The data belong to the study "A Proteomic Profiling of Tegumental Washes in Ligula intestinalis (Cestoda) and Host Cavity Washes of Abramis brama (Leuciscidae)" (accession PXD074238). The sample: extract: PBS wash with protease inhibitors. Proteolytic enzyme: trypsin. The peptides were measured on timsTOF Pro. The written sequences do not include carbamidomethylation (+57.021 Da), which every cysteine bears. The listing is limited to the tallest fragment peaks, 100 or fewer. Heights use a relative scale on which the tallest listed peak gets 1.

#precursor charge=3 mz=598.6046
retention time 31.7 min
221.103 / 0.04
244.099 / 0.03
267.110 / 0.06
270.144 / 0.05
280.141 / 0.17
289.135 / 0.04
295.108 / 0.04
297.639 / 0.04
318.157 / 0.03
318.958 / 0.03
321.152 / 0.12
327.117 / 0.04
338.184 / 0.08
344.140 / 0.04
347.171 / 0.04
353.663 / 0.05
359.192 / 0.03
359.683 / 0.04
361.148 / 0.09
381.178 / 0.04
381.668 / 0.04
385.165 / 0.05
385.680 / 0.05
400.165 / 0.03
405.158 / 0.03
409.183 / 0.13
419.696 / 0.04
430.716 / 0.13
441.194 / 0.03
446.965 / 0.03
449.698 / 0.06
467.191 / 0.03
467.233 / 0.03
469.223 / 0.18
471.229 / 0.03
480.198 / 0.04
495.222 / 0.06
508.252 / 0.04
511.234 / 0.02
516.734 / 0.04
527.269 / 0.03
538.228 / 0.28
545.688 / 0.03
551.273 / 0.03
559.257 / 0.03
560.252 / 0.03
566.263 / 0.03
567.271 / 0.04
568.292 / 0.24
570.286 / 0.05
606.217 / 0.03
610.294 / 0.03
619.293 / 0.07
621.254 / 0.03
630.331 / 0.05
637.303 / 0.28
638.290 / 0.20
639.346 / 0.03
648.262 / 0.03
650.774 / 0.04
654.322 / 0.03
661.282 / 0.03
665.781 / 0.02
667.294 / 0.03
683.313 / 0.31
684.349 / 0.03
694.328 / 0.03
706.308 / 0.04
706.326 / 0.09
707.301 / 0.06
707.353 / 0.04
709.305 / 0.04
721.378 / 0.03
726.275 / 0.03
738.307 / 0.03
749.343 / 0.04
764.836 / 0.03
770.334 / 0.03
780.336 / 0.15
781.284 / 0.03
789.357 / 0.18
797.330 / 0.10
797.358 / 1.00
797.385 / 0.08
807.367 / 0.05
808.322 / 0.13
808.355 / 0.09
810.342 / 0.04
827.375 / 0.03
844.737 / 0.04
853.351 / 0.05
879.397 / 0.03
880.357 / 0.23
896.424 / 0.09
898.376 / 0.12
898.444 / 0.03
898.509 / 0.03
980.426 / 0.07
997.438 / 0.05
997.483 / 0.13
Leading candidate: AAHEEVCTVNDVMYR
Confidence: 99%
Modifications: only the fixed ones; Precursor mass error: +2.6 ppm; Bonds covered: 12 of 14; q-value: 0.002; Precursor neutral mass: 1792.792 Da; Specificity: one end was not made by the enzyme; Order not fixed by the main ion series: A1-H3
Peaks accounted for: {"internal HE": 267.110, "b3": 280.141, "y2-NH3": 321.152, "y2": 338.184, "b4": 409.183, "b8^2+": 449.698, "internal AHEE": 467.191, "y3": 469.223, "internal HEEV": 495.222, "b5": 538.228, "y4-NH3": 551.273, "y4": 568.292, "b6-H2O": 619.293, "b6": 637.303, "y5": 683.313, "y6-NH3": 780.336, "b7": 797.330, "y6": 797.358, "b14^2+": 810.342, "y7-NH3": 879.397, "b8-H2O": 880.357, "y7": 896.424, "b8": 898.376, "b9": 997.438, "y8": 997.483}